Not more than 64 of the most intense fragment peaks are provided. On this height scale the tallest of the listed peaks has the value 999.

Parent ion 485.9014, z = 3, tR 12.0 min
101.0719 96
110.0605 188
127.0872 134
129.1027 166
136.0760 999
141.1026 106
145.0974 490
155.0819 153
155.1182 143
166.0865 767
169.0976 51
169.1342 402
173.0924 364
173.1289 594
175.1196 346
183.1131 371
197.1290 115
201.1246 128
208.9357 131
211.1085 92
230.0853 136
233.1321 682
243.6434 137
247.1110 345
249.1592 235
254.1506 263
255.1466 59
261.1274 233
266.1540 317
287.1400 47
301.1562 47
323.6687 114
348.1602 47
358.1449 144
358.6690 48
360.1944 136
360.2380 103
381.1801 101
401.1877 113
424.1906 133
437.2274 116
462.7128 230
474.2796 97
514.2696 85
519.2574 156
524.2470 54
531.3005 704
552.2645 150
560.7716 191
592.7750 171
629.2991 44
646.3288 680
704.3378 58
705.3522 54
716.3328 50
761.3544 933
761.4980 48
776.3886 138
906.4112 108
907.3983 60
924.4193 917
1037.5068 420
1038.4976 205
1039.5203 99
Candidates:
1. ATVM[Oxidation]LYDDGNK[Carbamidomethyl]R, probability 90%
Matched intensity: 72%
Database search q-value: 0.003
From protein: Vasodilator-stimulated phosphoprotein (VASP, P50552)
Species: Homo sapiens
Precursor neutral mass: 1454.682 Da
Order taken from the database: A1-T2
Fragment annotation:
101.0719 96 unassigned
110.0605 188 unassigned
127.0872 134 unassigned
129.1027 166 unassigned
136.0760 999 imm(Y)
141.1026 106 unassigned
145.0974 490 a2
155.0819 153 b2-H2O
155.1182 143 unassigned
166.0865 767 unassigned
169.0976 51 unassigned
169.1342 402 unassigned
173.0924 364 b2
173.1289 594 TV-CO internal
175.1196 346 y1
183.1131 371 TV-H2O internal
197.1290 115 unassigned
201.1246 128 TV internal
208.9357 131 unassigned
211.1085 92 unassigned
230.0853 136 unassigned
233.1321 682 M[Oxidation]L-CO internal
243.6434 137 unassigned
247.1110 345 VM[Oxidation] internal
249.1592 235 unassigned
254.1506 263 b3-H2O
255.1466 59 unassigned
261.1274 233 M[Oxidation]L internal
266.1540 317 y4++
287.1400 47 unassigned
301.1562 47 unassigned
323.6687 114 y5++
348.1602 47 TVM[Oxidation] internal
358.1449 144 unassigned
358.6690 48 unassigned
360.1944 136 VM[Oxidation]L internal
360.2380 103 y2
381.1801 101 y6++
401.1877 113 b4-H2O
424.1906 133 M[Oxidation]LY internal
437.2274 116 unassigned
462.7128 230 y7++
474.2796 97 y3
514.2696 85 b5-H2O
519.2574 156 y8++
524.2470 54 unassigned
531.3005 704 y4
552.2645 150 unassigned
560.7716 191 y9-CH4SO++
592.7750 171 y9++
629.2991 44 y5-NH3
646.3288 680 y5
704.3378 58 unassigned
705.3522 54 unassigned
716.3328 50 unassigned
761.3544 933 y6
761.4980 48 unassigned
776.3886 138 unassigned
906.4112 108 y7-H2O
907.3983 60 unassigned
924.4193 917 y7
1037.5068 420 y8
1038.4976 205 unassigned
1039.5203 99 unassigned

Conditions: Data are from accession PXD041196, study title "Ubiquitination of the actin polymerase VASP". Sampled organism(s): Homo sapiens. Conditions of this sample: strain: HEK293; material: immunoprecipitated Myc-VASP gel band; genotype: overexpression of Myc-tagged human VASP; treatment: MG-132; dose: 10 µM; time: 1 h; extract: Myc immunoprecipitation. The digest was prepared with trypsin. Data were collected with HCD fragmentation on Q Exactive HF.